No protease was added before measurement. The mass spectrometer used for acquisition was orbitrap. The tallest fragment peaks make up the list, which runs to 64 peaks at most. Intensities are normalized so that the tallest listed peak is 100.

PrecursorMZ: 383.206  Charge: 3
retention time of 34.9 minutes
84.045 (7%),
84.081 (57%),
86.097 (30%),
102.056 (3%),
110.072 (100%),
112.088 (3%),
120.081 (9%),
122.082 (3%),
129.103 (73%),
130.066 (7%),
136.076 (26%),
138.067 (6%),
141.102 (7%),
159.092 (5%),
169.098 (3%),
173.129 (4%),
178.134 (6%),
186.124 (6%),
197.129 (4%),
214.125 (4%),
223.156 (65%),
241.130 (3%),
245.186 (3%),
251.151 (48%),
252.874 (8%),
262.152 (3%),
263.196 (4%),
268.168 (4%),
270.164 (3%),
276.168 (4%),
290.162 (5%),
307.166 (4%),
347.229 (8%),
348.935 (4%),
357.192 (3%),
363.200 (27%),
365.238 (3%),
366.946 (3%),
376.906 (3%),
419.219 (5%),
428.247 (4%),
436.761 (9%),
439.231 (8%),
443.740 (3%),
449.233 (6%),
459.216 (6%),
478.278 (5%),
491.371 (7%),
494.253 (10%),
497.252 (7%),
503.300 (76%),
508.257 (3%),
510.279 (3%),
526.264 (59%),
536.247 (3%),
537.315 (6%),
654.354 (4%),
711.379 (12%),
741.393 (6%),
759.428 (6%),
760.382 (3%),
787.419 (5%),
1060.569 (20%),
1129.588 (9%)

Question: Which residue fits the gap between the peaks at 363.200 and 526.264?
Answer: gap=163.064; residue=tyrosine (Y); residue mass=163.063

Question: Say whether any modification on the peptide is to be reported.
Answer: None to report.

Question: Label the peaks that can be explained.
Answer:
262.15 y2
363.20 y3
526.26 y4
654.35 y5
711.38 y6
449.23 y7 2+
251.15 b2
494.25 b4
508.26 y4-H2O
419.22 b3-H2O
223.16 a2
186.12 int. GK
357.19 int. IWG
84.08 imm K-NH3
86.10 imm L/I
110.07 imm H
112.09 imm R-NH3
136.08 imm Y
159.09 imm W

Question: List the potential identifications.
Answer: HIWGKYTRS
Match probability: 99%